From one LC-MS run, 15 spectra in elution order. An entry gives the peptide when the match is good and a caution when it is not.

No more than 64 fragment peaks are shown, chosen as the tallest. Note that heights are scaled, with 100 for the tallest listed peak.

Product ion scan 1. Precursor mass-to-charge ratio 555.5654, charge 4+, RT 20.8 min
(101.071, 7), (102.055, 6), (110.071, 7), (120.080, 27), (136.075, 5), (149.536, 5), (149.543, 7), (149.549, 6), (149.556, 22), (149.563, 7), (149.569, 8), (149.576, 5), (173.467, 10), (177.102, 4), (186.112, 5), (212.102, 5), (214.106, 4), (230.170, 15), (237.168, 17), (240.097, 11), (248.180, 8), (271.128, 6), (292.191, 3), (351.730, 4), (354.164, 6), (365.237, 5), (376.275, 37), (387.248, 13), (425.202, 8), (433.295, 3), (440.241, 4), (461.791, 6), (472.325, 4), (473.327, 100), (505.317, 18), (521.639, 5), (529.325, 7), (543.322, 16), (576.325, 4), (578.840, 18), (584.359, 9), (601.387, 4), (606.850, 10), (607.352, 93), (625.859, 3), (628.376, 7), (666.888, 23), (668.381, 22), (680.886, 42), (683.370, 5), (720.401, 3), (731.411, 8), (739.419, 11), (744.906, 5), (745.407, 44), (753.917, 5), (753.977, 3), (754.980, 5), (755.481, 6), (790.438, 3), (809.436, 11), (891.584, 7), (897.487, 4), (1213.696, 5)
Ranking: {"[TMT6plex]-K[TMT6plex]TFSYAGFEQQPK[TMT6plex] via the M+1 peak": "confident"}
Elemental formula: C95[13C]12H163N20[15N]3O27 | From protein: T-complex protein 1 subunit eta (CTHT_0018870, G0S2X8) | Organism: Chaetomium thermophilum
Annotated peaks: 101.07 (imm. Q), 102.06 (imm. E), 120.08 (imm. F), 136.08 (imm. Y), 230.17 (tag ion), 237.17 (y2++), 376.28 (y1), 461.79 (b4++), 473.33 (y2), 543.32 (b5++), 578.84 (b6++), 584.36 (y3-NH3), 601.39 (y3), 607.35 (b7++), 680.89 (b8++), 745.41 (b9++), 809.44 (b10++), 1213.70 (b7)

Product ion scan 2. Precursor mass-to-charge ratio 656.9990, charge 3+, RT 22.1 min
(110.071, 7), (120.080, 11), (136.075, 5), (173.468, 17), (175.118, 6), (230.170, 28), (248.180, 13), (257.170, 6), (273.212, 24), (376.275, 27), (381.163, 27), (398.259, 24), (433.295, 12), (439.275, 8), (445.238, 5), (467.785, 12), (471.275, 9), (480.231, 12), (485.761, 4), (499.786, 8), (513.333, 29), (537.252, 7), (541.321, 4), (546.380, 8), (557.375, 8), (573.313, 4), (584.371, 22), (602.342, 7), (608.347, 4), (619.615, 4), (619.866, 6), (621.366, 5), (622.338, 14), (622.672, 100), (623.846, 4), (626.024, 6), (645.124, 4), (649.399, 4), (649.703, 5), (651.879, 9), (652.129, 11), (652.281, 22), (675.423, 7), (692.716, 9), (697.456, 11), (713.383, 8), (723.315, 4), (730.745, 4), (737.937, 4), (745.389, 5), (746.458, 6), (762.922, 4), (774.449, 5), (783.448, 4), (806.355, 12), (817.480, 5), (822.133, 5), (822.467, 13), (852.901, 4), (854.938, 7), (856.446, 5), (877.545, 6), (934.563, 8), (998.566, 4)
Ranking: {"[TMT6plex]-C[Trioxidation]VGDATFGPM[Oxidation]LAHK[TMT6plex]": "fairly confident"}
Elemental formula: C79[13C]8H139N19[15N]2O26S2 | From protein: Dihydrolipoamide dehydrogenase (CTHT_0048590, G0SB20) | Organism: Chaetomium thermophilum
Annotated peaks: 110.07 (imm. H), 120.08 (imm. F), 230.17 (tag ion), 257.17 (y2++), 376.28 (y1), 381.16 (b1), 439.28 (y6-CH4SO++), 467.79 (y7-CH4SO++), 471.28 (y6++), 480.23 (b2), 499.79 (y7++), 513.33 (y2), 537.25 (b3), 541.32 (y8-CH4SO++), 573.31 (y8++), 584.37 (y3), 623.85 (y9++), 652.28 (b4), 697.46 (y4), 713.38 (y12-CH4SO++), 723.32 (b5), 745.39 (y12++), 806.36 (b6-H2O), 877.55 (y6-CH4SO), 934.56 (y7-CH4SO), 998.57 (y7)

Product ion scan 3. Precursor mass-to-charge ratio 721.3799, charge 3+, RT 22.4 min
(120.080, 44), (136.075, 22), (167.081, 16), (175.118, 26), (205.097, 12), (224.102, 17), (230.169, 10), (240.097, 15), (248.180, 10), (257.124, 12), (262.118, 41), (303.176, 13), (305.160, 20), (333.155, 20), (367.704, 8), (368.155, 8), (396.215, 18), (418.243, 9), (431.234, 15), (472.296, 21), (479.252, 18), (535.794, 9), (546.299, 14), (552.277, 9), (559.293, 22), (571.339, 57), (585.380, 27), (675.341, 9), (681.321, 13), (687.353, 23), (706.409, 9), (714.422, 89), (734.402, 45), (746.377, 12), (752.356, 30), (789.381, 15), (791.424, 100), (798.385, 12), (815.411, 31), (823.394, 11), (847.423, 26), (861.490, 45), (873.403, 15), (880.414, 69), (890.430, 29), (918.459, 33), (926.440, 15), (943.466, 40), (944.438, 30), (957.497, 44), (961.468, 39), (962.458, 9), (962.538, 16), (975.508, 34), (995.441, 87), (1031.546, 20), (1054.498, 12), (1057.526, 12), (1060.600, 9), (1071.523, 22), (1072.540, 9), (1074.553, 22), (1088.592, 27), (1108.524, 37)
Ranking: {"[TMT6plex]-EILEFTQQQQQQQQR via the M+1 peak": "confident"}
Elemental formula: C89[13C]4H150N27[15N]O31 | From protein: SANT domain-containing protein (CTHT_0015680, G0S219) | Organism: Chaetomium thermophilum
Annotated peaks: 120.08 (imm. F), 175.12 (y1), 230.17 (tag ion), 303.18 (y2), 431.23 (y3), 472.30 (b2), 559.29 (y4), 585.38 (b3), 687.35 (y5), 714.42 (b4), 798.39 (y6-NH3), 815.41 (y6), 861.49 (b5), 926.44 (y7-NH3), 943.47 (y7), 962.54 (b6), 1054.50 (y8-NH3), 1071.52 (y8)

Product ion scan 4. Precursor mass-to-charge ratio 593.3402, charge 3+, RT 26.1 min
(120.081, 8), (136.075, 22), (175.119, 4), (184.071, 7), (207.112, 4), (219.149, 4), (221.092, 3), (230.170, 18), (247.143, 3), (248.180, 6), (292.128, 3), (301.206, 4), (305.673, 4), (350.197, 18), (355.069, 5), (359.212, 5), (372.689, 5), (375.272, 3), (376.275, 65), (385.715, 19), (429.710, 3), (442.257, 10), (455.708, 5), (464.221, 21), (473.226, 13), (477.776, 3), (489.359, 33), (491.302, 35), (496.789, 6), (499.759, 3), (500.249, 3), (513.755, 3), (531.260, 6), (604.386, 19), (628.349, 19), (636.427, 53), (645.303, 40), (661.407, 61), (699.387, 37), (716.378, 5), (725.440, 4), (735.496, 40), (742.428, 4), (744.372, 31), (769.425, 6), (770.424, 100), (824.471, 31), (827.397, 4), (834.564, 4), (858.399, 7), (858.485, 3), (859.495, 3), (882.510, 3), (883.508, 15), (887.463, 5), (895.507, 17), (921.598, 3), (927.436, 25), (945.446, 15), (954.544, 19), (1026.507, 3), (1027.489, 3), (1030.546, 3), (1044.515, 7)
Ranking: {"[TMT6plex]-EPTAAAIAYGLDK[TMT6plex]": "confident"}
Elemental formula: C75[13C]8H134N16[15N]2O24
Annotated peaks: 136.08 (imm. Y), 221.09 (internal YG), 230.17 (tag ion), 292.13 (internal AYG), 359.21 (b1), 376.28 (y1), 491.30 (y2), 604.39 (y3), 628.35 (b4), 661.41 (y4), 699.39 (b5), 742.43 (a6), 770.42 (b6), 824.47 (y5), 883.51 (b7), 895.51 (y6), 954.54 (b8)

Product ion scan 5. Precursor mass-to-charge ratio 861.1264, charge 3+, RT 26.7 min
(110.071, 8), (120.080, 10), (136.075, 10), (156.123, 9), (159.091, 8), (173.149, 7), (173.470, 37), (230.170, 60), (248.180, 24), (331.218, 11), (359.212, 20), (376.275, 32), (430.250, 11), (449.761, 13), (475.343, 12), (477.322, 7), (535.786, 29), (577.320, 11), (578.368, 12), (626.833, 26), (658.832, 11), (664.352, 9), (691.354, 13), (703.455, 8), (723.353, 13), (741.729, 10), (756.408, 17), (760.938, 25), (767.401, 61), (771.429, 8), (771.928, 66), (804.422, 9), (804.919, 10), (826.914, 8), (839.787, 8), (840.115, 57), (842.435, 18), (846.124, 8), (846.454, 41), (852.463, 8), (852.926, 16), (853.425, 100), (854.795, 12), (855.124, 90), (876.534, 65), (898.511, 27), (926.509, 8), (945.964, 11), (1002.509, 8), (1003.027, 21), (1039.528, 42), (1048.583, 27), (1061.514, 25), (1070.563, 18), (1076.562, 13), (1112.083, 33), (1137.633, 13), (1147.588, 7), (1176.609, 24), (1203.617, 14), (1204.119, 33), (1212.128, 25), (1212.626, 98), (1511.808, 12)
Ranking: {"[TMT6plex]-EAFSLFDK[TMT6plex]DGDGQITTK[TMT6plex] with a sodium ion in place of a proton (+21.982 Da); the site is not settled": "fairly confident"}
From protein: Calmodulin (CTHT_0067840, G0SGW8) | Organism: Chaetomium thermophilum
Annotated peaks: 120.08 (imm. F), 230.17 (tag ion), 331.22 (a1), 359.21 (b1), 376.28 (y1), 430.25 (b2), 477.32 (y2), 535.79 (y8++), 577.32 (b3), 578.37 (y3), 664.35 (b4), 741.73 (y16+++), 756.41 (b9++), 771.93 (y10++), 853.43 (b11++), 855.12 (prec-H2O+++), 876.53 (y6), 945.96 (b13++), 1002.51 (b14++), 1003.03 (y14++), 1039.53 (b7), 1070.56 (y8), 1076.56 (y15++), 1112.08 (y16++), 1511.81 (b9)

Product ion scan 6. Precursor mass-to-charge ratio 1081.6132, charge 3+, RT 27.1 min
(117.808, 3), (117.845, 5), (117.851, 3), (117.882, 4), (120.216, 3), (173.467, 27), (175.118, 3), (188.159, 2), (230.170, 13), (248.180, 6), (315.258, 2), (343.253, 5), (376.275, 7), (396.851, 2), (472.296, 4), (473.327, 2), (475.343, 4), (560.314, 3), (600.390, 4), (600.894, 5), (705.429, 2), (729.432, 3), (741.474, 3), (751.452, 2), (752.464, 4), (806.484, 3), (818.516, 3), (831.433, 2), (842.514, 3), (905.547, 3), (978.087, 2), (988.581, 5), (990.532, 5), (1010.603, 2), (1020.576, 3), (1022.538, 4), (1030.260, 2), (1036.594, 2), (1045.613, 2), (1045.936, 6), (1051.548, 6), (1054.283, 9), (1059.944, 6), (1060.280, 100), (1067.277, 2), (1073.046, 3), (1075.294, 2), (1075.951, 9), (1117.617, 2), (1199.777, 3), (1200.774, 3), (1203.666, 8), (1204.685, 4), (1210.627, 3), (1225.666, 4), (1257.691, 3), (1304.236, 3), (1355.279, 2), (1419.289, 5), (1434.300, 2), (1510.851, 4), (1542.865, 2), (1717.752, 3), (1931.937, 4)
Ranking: unknown

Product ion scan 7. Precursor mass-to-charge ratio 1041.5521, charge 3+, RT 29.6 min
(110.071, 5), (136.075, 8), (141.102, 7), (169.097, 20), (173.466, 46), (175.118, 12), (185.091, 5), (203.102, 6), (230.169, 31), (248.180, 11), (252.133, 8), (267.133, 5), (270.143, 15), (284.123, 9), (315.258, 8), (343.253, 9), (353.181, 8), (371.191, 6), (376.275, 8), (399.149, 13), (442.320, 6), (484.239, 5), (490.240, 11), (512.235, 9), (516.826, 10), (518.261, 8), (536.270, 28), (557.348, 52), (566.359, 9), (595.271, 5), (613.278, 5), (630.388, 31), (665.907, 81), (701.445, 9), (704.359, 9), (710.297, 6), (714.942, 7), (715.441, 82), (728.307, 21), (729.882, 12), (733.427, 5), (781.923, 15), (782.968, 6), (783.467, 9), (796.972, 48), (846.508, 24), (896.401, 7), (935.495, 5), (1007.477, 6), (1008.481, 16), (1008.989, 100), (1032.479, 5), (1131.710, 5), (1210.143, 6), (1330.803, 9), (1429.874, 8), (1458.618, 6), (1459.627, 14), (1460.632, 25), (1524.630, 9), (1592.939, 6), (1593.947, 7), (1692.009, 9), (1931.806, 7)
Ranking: {"[TMT6plex]-K[TMT6plex]GSITSVQAVYVPADDLTDPAPATTF": "fairly confident"}
Elemental formula: C135[13C]8H226N30[15N]2O45 | From protein: ATP synthase subunit beta (CTHT_0006240, G0RYC9) | Organism: Chaetomium thermophilum
Annotated peaks: 136.08 (imm. Y), 141.10 (internal PA-CO), 169.10 (internal PA), 185.09 (internal TT-H2O), 203.10 (internal TT), 230.17 (tag ion), 252.13 (internal PAT-H2O), 267.13 (y2), 270.14 (internal PAT), 284.12 (internal PAD), 371.19 (internal PATT), 399.15 (internal PADD), 512.24 (internal PADDL), 516.83 (b6++), 518.26 (y5-H2O), 536.27 (y5), 557.35 (b7-H2O++), 566.36 (b7++), 613.28 (internal PADDLT), 630.39 (b8++), 665.91 (b9++), 704.36 (y7), 715.44 (b10++), 796.97 (b11++), 846.51 (b12++), 1131.71 (b7), 1330.80 (b9), 1429.87 (b10), 1592.94 (b11), 1593.95 (b11 iso1), 1692.01 (b12)

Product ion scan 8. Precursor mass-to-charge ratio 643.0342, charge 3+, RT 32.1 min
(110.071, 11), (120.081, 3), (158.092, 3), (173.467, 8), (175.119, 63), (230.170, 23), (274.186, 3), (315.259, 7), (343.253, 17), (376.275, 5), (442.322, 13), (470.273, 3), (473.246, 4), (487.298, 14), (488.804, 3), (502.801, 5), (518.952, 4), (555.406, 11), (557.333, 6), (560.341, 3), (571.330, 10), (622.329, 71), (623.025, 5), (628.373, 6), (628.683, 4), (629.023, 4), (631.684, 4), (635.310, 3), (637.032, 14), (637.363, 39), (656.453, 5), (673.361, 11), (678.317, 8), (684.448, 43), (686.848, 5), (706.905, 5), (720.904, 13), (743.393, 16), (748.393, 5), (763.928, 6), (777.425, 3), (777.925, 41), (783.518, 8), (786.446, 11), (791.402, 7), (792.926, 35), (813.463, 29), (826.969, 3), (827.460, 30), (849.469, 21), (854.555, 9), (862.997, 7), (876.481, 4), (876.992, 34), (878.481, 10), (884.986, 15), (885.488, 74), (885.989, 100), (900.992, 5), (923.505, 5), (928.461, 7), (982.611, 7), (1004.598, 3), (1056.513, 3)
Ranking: no peptide assigned

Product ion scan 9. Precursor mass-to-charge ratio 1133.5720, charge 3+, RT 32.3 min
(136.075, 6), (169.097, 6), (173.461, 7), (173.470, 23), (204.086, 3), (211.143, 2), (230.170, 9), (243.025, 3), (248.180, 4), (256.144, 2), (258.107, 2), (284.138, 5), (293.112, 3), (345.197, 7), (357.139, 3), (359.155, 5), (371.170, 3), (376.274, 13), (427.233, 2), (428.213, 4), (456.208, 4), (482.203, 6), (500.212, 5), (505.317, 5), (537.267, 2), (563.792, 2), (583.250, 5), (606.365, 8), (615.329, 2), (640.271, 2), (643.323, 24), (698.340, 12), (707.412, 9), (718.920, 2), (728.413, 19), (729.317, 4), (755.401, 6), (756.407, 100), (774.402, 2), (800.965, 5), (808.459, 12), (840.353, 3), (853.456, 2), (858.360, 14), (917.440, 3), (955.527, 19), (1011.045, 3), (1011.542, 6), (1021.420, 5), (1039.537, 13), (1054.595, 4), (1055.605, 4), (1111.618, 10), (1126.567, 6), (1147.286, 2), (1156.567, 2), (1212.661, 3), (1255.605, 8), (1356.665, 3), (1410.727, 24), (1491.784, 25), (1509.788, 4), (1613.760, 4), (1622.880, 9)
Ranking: {"[TMT6plex]-DPSNIPWSETGAEYIVES[Dehydrated]TGVFTTTEK[TMT6plex]": "tentative", "[TMT6plex]-DPSNIPWSETGAEYIVE[Dehydrated]STGVFTTTEK[TMT6plex]": "tentative"}
Positional isomers that this scan does not fully resolve.
From protein: Glyceraldehyde-3-phosphate dehydrogenase (CTHT_0004880, G0RXZ8) | Organism: Chaetomium thermophilum
Annotated peaks for the leading candidate: 136.08 (imm. Y), 211.14 (internal IP), 230.17 (tag ion), 256.14 (internal PW-CO), 258.11 (internal GAE), 284.14 (internal PW), 293.11 (internal EY), 345.20 (b1), 357.14 (internal ES[Dehydrated]TG), 359.16 (internal ETGA), 371.17 (internal PWS), 376.27 (y1), 500.21 (internal PWSE), 505.32 (y2), 606.37 (y3), 615.33 (a4), 643.32 (b4), 707.41 (y4), 728.41 (a5), 755.40 (y12++), 756.41 (b5), 808.46 (y5), 853.46 (b6), 955.53 (y6), 1011.54 (a7), 1039.54 (b7), 1054.60 (y7), 1055.61 (y7 iso1), 1111.62 (y8), 1126.57 (b8), 1212.66 (y9), 1255.61 (b9), 1356.67 (b10), 1410.73 (y11), 1491.78 (y12-H2O), 1509.79 (y12), 1613.76 (b13), 1622.88 (y13)

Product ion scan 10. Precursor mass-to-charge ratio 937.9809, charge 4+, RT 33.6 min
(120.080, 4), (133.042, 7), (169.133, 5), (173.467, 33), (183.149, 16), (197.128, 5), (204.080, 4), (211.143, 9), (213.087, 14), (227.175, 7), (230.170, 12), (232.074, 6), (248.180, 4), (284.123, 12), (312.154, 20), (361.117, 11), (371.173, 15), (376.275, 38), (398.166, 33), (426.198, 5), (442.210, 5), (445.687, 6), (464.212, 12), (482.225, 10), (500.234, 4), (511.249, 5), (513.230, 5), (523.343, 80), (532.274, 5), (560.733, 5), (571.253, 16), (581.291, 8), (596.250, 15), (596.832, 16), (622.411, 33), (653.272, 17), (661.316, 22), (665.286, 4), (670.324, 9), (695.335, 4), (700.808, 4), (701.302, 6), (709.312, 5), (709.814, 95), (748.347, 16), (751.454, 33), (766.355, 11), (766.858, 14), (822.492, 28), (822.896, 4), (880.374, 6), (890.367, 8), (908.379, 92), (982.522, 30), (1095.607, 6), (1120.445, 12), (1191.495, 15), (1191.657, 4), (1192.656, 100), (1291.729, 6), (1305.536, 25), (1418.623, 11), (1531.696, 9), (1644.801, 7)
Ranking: {"[TMT6plex]-AC[Carbamidomethyl]AESC[Carbamidomethyl]PDANILIISNPVNSTVPIC[Carbamidomethyl]AEVFK[TMT6plex] via the M+1 peak": "tentative", "[TMT6plex]-AC[Carbamidomethyl]AESC[Carbamidomethyl]PDANILIISN[Deamidated]PVNSTVPIC[Carbamidomethyl]AEVFK[TMT6plex]": "doubtful", "[TMT6plex]-AC[Carbamidomethyl]AESC[Carbamidomethyl]PDANILIISNPVN[Deamidated]STVPIC[Carbamidomethyl]AEVFK[TMT6plex]": "doubtful"}
A deamidated peptide is hard to tell from a heavier isotope of the unmodified one.
From protein: Malate dehydrogenase (CTHT_0032190, G0S4Z3) | Organism: Chaetomium thermophilum
Annotated peaks for the leading candidate: 120.08 (imm. F), 133.04 (imm. C(cam)), 169.13 (internal PV-CO), 183.15 (internal PI-CO), 197.13 (internal PV), 204.08 (internal C[Carbamidomethyl]A-CO), 211.14 (internal PI), 213.09 (internal PD), 227.18 (internal IL), 230.17 (tag ion), 232.07 (internal C[Carbamidomethyl]A), 284.12 (internal PDA), 361.12 (internal C[Carbamidomethyl]AE), 371.17 (internal PIC[Carbamidomethyl]), 376.28 (y1), 398.17 (internal PDAN), 442.21 (internal PIC[Carbamidomethyl]A), 511.25 (internal PDANI), 523.34 (y2), 532.27 (b3), 571.25 (internal PIC[Carbamidomethyl]AE), 596.83 (y8++), 622.41 (y3), 661.32 (b4), 670.32 (internal PIC[Carbamidomethyl]AEV), 748.35 (b5), 751.45 (y4), 822.49 (y5), 890.37 (b6-H2O), 908.38 (b6), 982.52 (y6), 1095.61 (y7), 1191.50 (b9), 1192.66 (y8), 1291.73 (y9), 1305.54 (b10), 1418.62 (b11), 1531.70 (b12), 1644.80 (b13)

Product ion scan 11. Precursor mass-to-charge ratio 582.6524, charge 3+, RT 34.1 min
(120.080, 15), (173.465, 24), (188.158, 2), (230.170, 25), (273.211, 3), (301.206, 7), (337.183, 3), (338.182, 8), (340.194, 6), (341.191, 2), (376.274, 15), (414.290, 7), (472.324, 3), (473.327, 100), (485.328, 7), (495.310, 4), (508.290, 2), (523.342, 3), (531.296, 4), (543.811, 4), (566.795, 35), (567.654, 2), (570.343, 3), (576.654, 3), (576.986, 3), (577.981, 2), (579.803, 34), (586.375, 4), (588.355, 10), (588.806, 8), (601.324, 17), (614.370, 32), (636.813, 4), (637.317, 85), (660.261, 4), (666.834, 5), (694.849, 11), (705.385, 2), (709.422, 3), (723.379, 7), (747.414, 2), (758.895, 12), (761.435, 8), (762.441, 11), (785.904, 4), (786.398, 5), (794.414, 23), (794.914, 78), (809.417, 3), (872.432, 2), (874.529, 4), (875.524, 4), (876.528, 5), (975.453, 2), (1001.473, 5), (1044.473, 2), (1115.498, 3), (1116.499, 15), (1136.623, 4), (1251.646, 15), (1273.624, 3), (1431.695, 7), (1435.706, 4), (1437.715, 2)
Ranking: {"[TMT6plex]-ALAEFLFDDPK[TMT6plex] and a sodium ion in place of a proton (+21.982 Da), position not fixed by the fragments": "fairly confident"}
From protein: Putative heat shock protein (CTHT_0022720, G0S4G4) | Organism: Chaetomium thermophilum
Annotated peaks: 120.08 (imm. F), 230.17 (tag ion), 273.21 (a1), 301.21 (b1), 376.27 (y1), 414.29 (b2), 473.33 (y2), 485.33 (b3), 566.80 (y7++), 570.34 (y3-H2O), 576.65 (prec-H2O+++), 576.99 (prec-H2O+++ iso1), 586.38 (a4), 588.36 (y3), 614.37 (b4), 666.83 (y9++), 723.38 (y10++), 761.44 (b5), 872.43 (y5), 874.53 (b6), 875.52 (b6 iso1), 1273.62 (b9)

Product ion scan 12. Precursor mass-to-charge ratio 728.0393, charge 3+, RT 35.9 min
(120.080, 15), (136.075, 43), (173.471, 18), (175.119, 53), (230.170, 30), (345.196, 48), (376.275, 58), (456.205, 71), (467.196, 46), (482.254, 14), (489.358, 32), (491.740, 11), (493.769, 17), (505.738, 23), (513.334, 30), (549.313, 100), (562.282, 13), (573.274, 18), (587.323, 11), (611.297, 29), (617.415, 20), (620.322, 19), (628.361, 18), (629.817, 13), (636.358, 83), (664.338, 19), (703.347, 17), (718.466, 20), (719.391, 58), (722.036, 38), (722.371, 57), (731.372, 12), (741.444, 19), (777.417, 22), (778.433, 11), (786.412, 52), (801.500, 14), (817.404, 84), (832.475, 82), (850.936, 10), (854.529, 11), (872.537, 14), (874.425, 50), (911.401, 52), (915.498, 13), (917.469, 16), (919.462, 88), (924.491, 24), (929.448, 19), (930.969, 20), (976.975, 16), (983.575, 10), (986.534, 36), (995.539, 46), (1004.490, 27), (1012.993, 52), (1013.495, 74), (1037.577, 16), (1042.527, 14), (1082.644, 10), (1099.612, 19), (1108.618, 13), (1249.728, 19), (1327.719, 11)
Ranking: not identified

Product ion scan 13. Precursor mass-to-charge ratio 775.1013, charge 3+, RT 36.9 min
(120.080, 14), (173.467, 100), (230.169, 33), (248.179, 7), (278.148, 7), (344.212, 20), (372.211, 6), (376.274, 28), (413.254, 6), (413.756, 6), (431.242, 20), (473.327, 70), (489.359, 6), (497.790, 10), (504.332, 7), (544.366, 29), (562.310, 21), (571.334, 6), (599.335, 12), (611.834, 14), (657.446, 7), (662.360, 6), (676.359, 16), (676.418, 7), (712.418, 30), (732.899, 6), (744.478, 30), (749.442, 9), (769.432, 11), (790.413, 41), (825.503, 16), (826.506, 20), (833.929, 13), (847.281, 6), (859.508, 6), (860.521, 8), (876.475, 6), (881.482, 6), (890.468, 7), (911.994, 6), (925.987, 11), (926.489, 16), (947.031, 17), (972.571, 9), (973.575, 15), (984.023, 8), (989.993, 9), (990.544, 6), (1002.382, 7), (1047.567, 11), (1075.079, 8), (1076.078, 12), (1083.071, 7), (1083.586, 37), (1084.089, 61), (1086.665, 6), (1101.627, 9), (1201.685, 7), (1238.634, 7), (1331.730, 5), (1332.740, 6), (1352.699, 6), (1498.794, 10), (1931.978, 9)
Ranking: {"[TMT6plex]-NSPAIIFIDEIDSIAPK[TMT6plex], carrying a sodium ion in place of a proton (+21.982 Da) at an undetermined site": "fairly confident"}
From protein: Putative cell division control protein (CTHT_0027280, G0S6Y2) | Organism: Chaetomium thermophilum
Annotated peaks: 120.08 (imm. F), 230.17 (tag ion), 344.21 (b1), 376.27 (y1), 431.24 (b2), 473.33 (y2), 544.37 (y3), 562.31 (y8++), 571.33 (a4), 599.34 (b4), 657.45 (y4), 676.36 (y10++), 712.42 (b5), 744.48 (y5), 769.43 (prec-NH3+++), 825.50 (b6), 859.51 (y6), 947.03 (y15++), 972.57 (b7), 990.54 (y16++), 1238.63 (y9), 1498.79 (y11)

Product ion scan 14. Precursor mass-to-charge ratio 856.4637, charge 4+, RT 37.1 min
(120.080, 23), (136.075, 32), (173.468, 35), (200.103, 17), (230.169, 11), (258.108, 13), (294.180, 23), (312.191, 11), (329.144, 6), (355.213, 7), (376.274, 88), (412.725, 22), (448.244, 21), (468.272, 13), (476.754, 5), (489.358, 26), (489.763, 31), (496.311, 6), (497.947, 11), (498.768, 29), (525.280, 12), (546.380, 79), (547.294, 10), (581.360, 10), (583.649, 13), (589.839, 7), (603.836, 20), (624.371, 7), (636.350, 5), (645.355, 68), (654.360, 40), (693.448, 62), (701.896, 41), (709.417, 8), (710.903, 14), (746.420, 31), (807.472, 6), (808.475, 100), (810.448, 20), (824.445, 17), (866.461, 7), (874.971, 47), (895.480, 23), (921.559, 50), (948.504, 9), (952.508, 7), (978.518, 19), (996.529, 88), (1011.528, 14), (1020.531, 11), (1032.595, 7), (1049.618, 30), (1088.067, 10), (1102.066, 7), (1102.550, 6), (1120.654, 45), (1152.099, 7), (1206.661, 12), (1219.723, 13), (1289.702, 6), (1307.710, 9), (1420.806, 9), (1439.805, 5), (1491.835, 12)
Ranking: {"[TMT6plex]-THLQDATPLTLAQEFSGYVAQLDFGIK[TMT6plex] via the M+1 peak": "confident"}
Elemental formula: C151[13C]8H247N35[15N]2O46 | From protein: fumarate hydratase (CTHT_0012530, G0S168) | Organism: Chaetomium thermophilum
Annotated peaks: 120.08 (imm. F), 136.08 (imm. Y), 200.10 (internal AQ), 230.17 (tag ion), 258.11 (internal QE), 294.18 (internal TPL-H2O), 312.19 (internal TPL), 329.14 (internal AQE), 355.21 (b4++), 376.27 (y1), 412.73 (b5++), 448.24 (b6++), 468.27 (b2), 489.36 (y2), 489.76 (b7-H2O++), 496.31 (internal PLTLA), 498.77 (b7++), 546.38 (y3), 547.29 (b8++), 581.36 (b3), 603.84 (b9++), 624.37 (internal PLTLAQ), 645.36 (b10-H2O++), 654.36 (b10++), 693.45 (y4), 701.90 (b11-H2O++), 709.42 (b4), 710.90 (b11++), 746.42 (b12++), 808.48 (y5), 810.45 (b13++), 824.45 (b5), 866.46 (b14-NH3++), 874.97 (b14++), 895.48 (b6), 921.56 (y6), 948.50 (b15++), 978.52 (b7-H2O), 996.53 (b7), 1011.53 (b17-H2O++), 1020.53 (b17++), 1032.60 (y7-NH3), 1049.62 (y7), 1102.07 (b18++), 1120.65 (y8), 1206.66 (b9), 1219.72 (y9), 1289.70 (b10-H2O), 1307.71 (b10), 1420.81 (b11), 1439.81 (y11), 1491.84 (b12)

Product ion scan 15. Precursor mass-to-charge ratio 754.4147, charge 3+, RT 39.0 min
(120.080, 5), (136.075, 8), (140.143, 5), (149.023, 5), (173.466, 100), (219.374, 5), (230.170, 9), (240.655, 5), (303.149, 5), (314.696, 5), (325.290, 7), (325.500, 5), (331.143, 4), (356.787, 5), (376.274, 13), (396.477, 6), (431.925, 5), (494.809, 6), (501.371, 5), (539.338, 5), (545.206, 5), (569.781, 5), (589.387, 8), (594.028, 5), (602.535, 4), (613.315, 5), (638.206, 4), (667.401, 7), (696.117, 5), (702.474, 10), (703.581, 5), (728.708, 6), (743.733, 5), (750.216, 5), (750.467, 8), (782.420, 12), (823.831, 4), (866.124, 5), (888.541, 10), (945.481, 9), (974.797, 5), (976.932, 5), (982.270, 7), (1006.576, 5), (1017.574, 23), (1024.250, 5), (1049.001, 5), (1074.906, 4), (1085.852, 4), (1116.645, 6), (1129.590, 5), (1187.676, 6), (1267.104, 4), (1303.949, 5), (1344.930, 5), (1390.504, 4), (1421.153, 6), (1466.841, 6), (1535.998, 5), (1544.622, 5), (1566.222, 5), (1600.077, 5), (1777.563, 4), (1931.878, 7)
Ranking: {"[TMT6plex]-VFILGEEVAQYN[Deamidated]GAYK[TMT6plex] via the M+1 peak": "fairly confident"}
Elemental formula: C100[13C]8H164N20[15N]2O30 | From protein: Pyruvate dehydrogenase E1 component subunit beta, mitochondrial (CTHT_0006350, G0RYE0) | Organism: Chaetomium thermophilum
Annotated peaks: 120.08 (imm. F), 136.08 (imm. Y), 230.17 (tag ion), 376.27 (y1), 539.34 (y2), 589.39 (b3), 667.40 (y4), 702.47 (b4), 782.42 (y5), 888.54 (b6), 945.48 (y6), 1017.57 (b7), 1116.65 (b8), 1187.68 (b9)

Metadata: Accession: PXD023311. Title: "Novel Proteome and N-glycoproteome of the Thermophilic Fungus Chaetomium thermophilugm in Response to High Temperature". This one is from Thermochaetoides thermophila. Recorded for this sample: strain: CGMCC 3.17990; material: mycelium; medium: CCM medium; time: 3 days growth; temperature: 30, 50 and 55 °C mixed in one TMT set; fraction: 1. For digestion, trypsin was used. MS2 spectra: HCD, acquired on Q Exactive Plus.